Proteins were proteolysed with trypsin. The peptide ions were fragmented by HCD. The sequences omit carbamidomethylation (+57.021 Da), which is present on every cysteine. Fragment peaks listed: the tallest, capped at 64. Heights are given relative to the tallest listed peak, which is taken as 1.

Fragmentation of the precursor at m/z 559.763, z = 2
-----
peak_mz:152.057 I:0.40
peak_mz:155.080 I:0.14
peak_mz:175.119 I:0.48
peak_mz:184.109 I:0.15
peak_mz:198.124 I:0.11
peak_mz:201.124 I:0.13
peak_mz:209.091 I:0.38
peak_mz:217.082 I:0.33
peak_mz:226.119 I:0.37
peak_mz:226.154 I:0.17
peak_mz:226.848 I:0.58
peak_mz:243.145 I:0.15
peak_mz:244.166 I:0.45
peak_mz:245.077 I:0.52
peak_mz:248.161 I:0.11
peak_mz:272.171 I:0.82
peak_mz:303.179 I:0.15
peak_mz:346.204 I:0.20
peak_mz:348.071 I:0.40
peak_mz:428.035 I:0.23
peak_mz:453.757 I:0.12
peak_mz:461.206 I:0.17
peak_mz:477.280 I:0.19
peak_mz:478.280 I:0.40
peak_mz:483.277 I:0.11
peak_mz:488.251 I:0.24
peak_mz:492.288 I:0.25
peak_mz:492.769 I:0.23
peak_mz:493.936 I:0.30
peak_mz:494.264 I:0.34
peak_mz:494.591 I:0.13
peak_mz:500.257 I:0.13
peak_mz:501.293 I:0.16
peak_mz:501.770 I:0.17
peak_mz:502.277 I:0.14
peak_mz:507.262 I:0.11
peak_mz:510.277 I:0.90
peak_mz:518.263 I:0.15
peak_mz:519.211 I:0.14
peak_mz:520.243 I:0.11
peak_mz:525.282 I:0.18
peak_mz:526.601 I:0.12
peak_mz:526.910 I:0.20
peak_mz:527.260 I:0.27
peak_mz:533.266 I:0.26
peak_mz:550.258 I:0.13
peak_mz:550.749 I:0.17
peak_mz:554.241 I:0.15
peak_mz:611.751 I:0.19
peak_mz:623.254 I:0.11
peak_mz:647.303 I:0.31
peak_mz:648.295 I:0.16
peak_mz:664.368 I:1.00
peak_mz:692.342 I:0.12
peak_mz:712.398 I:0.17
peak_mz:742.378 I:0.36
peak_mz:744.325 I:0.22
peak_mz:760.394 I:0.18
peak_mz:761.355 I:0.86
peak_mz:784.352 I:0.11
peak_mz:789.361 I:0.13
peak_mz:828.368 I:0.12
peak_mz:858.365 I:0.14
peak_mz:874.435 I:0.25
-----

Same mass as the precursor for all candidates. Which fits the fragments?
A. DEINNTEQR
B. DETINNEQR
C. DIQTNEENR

A
Matched b and y ions by option: 7 for A, 4 for B and 1 for C.

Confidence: 90%
Explained peaks:
761.355: y6
245.077: b2
175.119: y1
217.082: a2
647.303: y5
533.266: y4
874.435: y7
744.325: y6-NH3
550.749: prec-H2O²⁺
303.179: y2